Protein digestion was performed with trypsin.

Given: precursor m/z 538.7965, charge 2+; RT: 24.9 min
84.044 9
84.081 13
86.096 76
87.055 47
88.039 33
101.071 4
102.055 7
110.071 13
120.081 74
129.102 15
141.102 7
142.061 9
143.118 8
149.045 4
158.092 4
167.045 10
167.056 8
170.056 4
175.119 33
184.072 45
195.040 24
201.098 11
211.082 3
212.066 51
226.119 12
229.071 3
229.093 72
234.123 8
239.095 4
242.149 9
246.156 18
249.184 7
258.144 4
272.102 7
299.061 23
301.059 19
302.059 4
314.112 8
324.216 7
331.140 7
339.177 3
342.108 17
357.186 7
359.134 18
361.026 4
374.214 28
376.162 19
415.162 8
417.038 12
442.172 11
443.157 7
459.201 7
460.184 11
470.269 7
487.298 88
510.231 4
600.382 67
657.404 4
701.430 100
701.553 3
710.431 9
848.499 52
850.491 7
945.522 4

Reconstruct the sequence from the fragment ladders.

A precursor at m/z 538.7965 with charge 2+ means a neutral mass of 1075.578 Da.

y series read C-terminus first; origin at water plus a proton (19.018):
y1 175.119: +156.101 = R
y2 246.156: +71.037 = A
y3 374.214: +128.058 = Q
y4 487.298: +113.084 = L/I
y5 600.382: +113.084 = L/I
y6 701.430: +101.048 = T
y7 848.499: +147.069 = F
Delta mass, final y ion to intact peptide (MH+): 228.09 = a gap that could be M + P, or N + N

Beginning at a proton (1.007), read the b ions from the N-terminus:
b2 229.093: +228.086 = a gap that could be M + P, or N + N
b3 376.162: +147.069 = F

What the steps support is (228.086 Da)FTLLQAR; they leave the rest open. L stands for leucine or isoleucine, which have the same mass.

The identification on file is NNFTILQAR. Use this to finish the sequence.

NN accounts for the 228.086 gap (calc. 228.086).
Its calculated mass is 1075.577 Da, and the precursor gives 1075.578.

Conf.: 99%
Peak identities: 175.119 is y1, 246.156 is y2, 374.214 is y3, 487.298 is y4, 600.382 is y5, 701.430 is y6, 848.499 is y7, 229.093 is b2, 376.162 is b3, 158.092 is y1-NH3, 357.186 is y3-NH3, 470.269 is y4-NH3, 945.522 is y8-NH3, 211.082 is b2-H2O, 212.066 is b2-NH3, 359.134 is b3-NH3, 459.201 is b4-H2O, 460.184 is b4-NH3, 87.055 is a1, 201.098 is a2, 242.149 is internal-LQ, 84.044 is immonium Q-NH3, 86.096 is immonium L/I, 101.071 is immonium Q, 120.081 is immonium F